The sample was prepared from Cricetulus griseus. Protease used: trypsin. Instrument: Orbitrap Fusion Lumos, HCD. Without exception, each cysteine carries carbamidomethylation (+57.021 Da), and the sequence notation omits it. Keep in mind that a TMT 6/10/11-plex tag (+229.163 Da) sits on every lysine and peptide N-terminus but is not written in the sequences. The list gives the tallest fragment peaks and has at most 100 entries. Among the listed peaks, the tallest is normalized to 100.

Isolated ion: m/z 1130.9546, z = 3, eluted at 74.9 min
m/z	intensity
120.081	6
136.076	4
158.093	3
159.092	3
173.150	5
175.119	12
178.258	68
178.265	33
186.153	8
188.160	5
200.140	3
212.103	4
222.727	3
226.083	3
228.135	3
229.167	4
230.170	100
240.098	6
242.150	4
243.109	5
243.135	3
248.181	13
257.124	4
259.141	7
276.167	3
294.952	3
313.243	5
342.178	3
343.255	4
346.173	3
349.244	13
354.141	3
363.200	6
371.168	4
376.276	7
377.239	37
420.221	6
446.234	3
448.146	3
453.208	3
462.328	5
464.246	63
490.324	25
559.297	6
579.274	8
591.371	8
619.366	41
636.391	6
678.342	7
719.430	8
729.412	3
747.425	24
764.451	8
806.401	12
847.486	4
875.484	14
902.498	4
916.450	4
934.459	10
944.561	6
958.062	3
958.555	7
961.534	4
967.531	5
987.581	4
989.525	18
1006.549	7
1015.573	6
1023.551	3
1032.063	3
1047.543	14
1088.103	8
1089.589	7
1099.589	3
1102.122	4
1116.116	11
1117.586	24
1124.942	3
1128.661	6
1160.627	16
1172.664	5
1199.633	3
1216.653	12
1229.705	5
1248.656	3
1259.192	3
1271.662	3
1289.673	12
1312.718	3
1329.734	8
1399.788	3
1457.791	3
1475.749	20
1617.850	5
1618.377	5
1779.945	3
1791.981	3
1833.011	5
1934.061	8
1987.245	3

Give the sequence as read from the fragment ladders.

Charge 3+ and m/z 1130.9546 put the neutral mass of the precursor at 3389.842 Da.

y ions, from the C-terminus, starting at water plus a proton (19.018):
y1 175.119: +156.101 = R
y2 276.167: +101.048 = T
y3 363.200: +87.033 = S
y4 464.246: +101.046 = T
y5 579.274: +115.028 = D
y6 678.342: +99.068 = V
y7 806.401: +128.059 = Q
y8 934.459: +128.058 = Q
y9 1047.543: +113.084 = L/I
y10 1160.627: +113.084 = L/I
y11 1289.673: +129.046 = E
y12 1475.749: +186.076 = W
y13 1833.011: +357.262 = K(+229.16)
y14 1934.061: +101.050 = T
From: last y ion; to: whole peptide (MH+); difference: 1456.79 = a gap, left open

Series: b; read from: N-terminus; start: a proton (1.007):
b1 377.239: +376.232 = F with the terminal +229.16
b2 490.324: +113.085 = L/I
b3 619.366: +129.042 = E
b4 747.425: +128.059 = Q
b5 875.484: +128.059 = Q
b6 989.525: +114.041 = N
b7 1117.586: +128.061 = Q
b8 1216.653: +99.067 = V
b9 1329.734: +113.081 = L/I
b10 1457.791: +128.057 = Q

Sequence matched: FLEQQNQVLQTKWELLQQVDTSTR (theoretical mass 3389.835 Da). The steps do not tell L from I, so the letters chosen there are not shown by the ladders.

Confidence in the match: 0.99
Assigned peaks: 230.170 [whole tag]; 464.246 [y(4)+]; 619.366 [b(3)+]; 377.239 [b(1)+]; 490.324 [b(2)+]; 747.425 [b(4)+]; 1117.586 [b(7)+]; 1475.749 [y(12)+]; 989.525 [b(6)+]; 1160.627 [y(10)+]; 1047.543 [y(9)+]; 875.484 [b(5)+]; 349.244 [a(1)+]; 1289.673 [y(11)+]; 1216.653 [b(8)+]; 806.401 [y(7)+]; 175.119 [y(1)+]; 1116.116 [b(14)++]; 934.459 [y(8)+]; 1088.103 [y(16)++]; 579.274 [y(5)+]; 591.371 [a(3)+]; 1329.734 [b(9)+]; 1934.061 [y(14)+]; 719.430 [a(4)+]; 1089.589 [a(7)+]; 958.555 [b(12)++]; 678.342 [y(6)+]; 259.141 [y(2)-NH3+]; 120.081 [immonium F]; 363.200 [y(3)+]; 243.109 [internal QN]; 462.328 [a(2)+]; 967.531 [y(14)++]; 1833.011 [y(13)+]; 1172.664 [b(15)++]; 257.124 [internal QQ]; 916.450 [y(8)-H2O+]; 242.150 [internal LQ]; 371.168 [internal QQN]; 847.486 [a(5)+]; 961.534 [a(6)+]; 243.135 [internal LE]; 729.412 [b(4)-H2O+]; 1457.791 [b(10)+]; 1271.662 [y(11)-H2O+]; 1199.633 [b(8)-NH3+]; 276.167 [y(2)+]; 446.234 [y(4)-H2O+]; 200.140 [internal QV-CO]; 159.092 [immonium W]; 1312.718 [b(9)-NH3+]; 228.135 [internal QV]; 342.178 [internal NQV]; 1124.942 [p-H2O+++]; 158.093 [y(1)-NH3+]; 346.173 [y(3)-NH3+]